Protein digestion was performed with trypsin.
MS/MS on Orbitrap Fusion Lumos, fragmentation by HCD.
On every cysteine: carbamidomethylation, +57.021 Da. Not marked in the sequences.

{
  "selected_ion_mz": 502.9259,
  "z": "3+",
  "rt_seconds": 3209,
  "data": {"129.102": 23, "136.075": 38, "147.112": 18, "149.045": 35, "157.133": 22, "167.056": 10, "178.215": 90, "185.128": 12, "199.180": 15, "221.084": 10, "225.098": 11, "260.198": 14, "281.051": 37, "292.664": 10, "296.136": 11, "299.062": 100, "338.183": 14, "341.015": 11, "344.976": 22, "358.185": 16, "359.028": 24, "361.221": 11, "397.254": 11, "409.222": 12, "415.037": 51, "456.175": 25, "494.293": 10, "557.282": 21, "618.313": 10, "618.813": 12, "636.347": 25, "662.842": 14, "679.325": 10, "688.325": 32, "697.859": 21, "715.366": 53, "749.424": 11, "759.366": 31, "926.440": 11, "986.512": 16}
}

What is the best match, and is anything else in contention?
LCK[GG]YLPENDLK [99%]

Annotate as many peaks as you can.
129.102: y1-H2O; 136.075: imm. Y; 147.112: y1; 260.198: y2; 358.185: y6++; 456.175: PEND internal; 618.313: y5; 679.325: b4; 715.366: y6

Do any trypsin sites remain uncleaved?
No.